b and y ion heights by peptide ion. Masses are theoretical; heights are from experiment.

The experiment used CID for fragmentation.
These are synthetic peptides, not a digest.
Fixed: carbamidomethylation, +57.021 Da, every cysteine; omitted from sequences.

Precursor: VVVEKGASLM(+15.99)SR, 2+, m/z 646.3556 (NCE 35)
[199.14,8.0] b2
[262.15,3.0] y2
[298.21,9.0] b3
[369.18,1.0] y7²⁺
[409.19,4.0] y3
[427.26,15.0] b4
[433.23,15.0] y8²⁺
[497.75,11.0] y9²⁺
[515.78,13.0] b10²⁺
[522.27,6.0] y4
[547.29,52.0] y10²⁺
[555.35,7.0] b5
[596.82,9.0] y11²⁺
[609.30,16.0] y5
[612.37,6.0] b6
[680.34,12.0] y6
[683.41,7.0] b7
[737.36,100.0] y7
[770.44,3.0] b8
[865.46,24.0] y8
[883.52,2.0] b9
[994.50,16.0] y9
[1030.56,3.0] b10
[1093.57,9.0] y10
[1117.59,2.0] b11

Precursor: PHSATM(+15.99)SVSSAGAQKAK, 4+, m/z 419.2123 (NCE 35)
[147.11,4.0] y1
[218.15,2.0] y2
[225.14,4.0] y7³⁺
[235.12,10.0] b2
[247.62,6.0] b5²⁺
[283.16,2.0] y9³⁺
[301.68,8.0] y6²⁺
[316.18,6.0] y10³⁺
[321.14,46.0] b6²⁺
[322.15,4.0] b3
[337.20,18.0] y7²⁺
[345.19,6.0] y11³⁺
[346.24,4.0] y3
[364.66,14.0] b7²⁺
[380.72,18.0] y8²⁺
[393.19,12.0] b4
[394.20,44.0] y12³⁺
[424.24,62.0] y9²⁺
[427.89,4.0] y13³⁺
[457.71,4.0] b9²⁺
[473.77,32.0] y10²⁺
[474.30,12.0] y4
[494.24,8.0] b5
[509.91,4.0] b16³⁺
[517.29,100.0] y11²⁺
[545.34,4.0] y5
[590.80,10.0] y12²⁺
[602.36,14.0] y6
[641.27,4.0] b6
[673.40,8.0] y7
[728.30,6.0] b7

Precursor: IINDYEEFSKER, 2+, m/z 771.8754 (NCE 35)
[227.18,2.0] b2
[304.16,8.0] y2
[341.22,3.0] b3
[432.26,8.0] y3
[456.25,12.0] b4
[519.29,25.0] y4
[544.26,21.0] y8²⁺
[601.77,10.0] y9²⁺
[619.31,3.0] b5
[620.30,1.0] b10²⁺
[658.79,100.0] y10²⁺
[666.36,34.0] y5
[684.82,2.0] b11²⁺
[715.33,36.0] y11²⁺
[748.35,5.0] b6
[795.40,36.0] y6
[877.39,4.0] b7
[924.44,49.0] y7
[1024.46,2.0] b8
[1087.51,54.0] y8
[1111.49,2.0] b9
[1202.53,26.0] y9
[1316.58,62.0] y10
[1368.63,8.0] b11
[1429.66,2.0] y11

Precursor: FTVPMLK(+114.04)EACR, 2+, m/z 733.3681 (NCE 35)
[335.15,2.0] y2
[406.19,3.0] y3
[511.25,1.0] y7²⁺
[535.23,5.0] y4
[559.78,100.0] y8²⁺
[576.29,1.0] b5
[609.31,22.0] y9²⁺
[659.83,2.0] y10²⁺
[689.37,3.0] b6
[777.37,6.0] y5
[890.45,6.0] y6
[931.51,2.0] b7
[1021.49,2.0] y7
[1060.55,1.0] b8
[1118.54,27.0] y8
[1131.59,1.0] b9
[1217.61,1.0] y9
[1291.62,1.0] b10

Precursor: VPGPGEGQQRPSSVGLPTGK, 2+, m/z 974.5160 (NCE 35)
[305.18,2.0] y3
[402.23,25.0] y4
[515.32,2.0] y5
[537.27,3.0] b6
[572.34,10.0] y6
[639.32,1.0] b13²⁺
[671.41,3.0] y7
[706.39,7.0] y14²⁺
[717.36,2.0] b15²⁺
[722.35,2.0] b8
[758.44,3.0] y8
[773.90,7.0] b16²⁺
[799.42,2.0] y16²⁺
[822.43,2.0] b17²⁺
[845.47,1.0] y9
[847.94,34.0] y17²⁺
[850.41,4.0] b9
[872.95,6.0] b18²⁺
[876.46,100.0] y18²⁺
[901.46,8.0] b19²⁺
[924.98,82.0] y19²⁺
[942.53,23.0] y10
[1006.51,9.0] b10
[1098.63,6.0] y11
[1190.59,1.0] b12
[1226.69,3.0] y12
[1277.62,4.0] b13
[1354.74,2.0] y13
[1376.69,13.0] b14
[1411.77,14.0] y14
[1433.71,3.0] b15
[1540.81,2.0] y15
[1546.80,37.0] b16
[1751.90,6.0] y18